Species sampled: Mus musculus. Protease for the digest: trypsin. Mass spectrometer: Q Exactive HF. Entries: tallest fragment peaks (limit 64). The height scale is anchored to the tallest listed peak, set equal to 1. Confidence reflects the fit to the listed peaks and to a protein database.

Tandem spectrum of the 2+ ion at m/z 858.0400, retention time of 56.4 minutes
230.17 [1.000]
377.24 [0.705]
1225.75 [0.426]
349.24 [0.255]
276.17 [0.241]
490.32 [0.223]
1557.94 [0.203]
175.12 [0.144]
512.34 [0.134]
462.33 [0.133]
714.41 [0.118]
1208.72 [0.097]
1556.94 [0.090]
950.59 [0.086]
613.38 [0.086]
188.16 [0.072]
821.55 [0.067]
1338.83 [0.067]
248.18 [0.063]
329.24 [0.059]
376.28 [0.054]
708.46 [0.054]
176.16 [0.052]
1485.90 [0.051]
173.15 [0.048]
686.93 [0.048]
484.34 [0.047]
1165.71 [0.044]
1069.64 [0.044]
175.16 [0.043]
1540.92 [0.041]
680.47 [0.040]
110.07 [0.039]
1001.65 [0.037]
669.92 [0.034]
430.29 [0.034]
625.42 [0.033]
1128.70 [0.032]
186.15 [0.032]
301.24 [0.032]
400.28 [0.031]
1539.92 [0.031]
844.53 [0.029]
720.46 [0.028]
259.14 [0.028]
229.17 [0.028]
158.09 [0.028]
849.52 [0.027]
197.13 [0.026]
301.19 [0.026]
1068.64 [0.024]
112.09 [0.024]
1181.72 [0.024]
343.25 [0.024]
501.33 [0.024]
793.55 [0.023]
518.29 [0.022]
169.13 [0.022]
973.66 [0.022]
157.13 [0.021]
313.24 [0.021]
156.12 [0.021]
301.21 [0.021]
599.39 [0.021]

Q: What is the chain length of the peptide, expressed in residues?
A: Residue count: 11.

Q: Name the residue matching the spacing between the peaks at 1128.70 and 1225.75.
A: The residue matching the gap of 97.05 is proline (P), residue mass 97.05.

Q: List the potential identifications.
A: (+229.16)-FIPGK(+229.16)PVLETR, confident, 99%

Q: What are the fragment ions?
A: imm. R-NH3 112.09, y1-NH3 158.09, PV-CO internal 169.13, y1 175.12, PV internal 197.13, cleaved tag 230.17, y2-NH3 259.14, y2 276.17, a1 349.24, b1 377.24, a2 462.33, b2 490.32, b5++ 501.33, PGK(+229.16) internal 512.34, y4 518.29, b7++ 599.39, y9++ 613.38, IPGK(+229.16) internal 625.42, y10++ 669.92, PGK(+229.16)PV internal 708.46, y6 714.41, b9++ 720.46, PGK(+229.16)PVL internal 821.55, parent-NH3++ 849.52, a5 973.66, b5 1001.65, y8 1128.70, y9-NH3 1208.72, y9 1225.75, y10 1338.83

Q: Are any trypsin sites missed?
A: No.

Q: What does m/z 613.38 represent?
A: Peak at m/z 613.38, assigned y9++: the last 9 residues (PGKPVLETR), charge 2+.

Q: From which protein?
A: NFU1 iron-sulfur cluster scaffold homolog, mitochondrial (Nfu1, Q9QZ23), residues 72 to 82.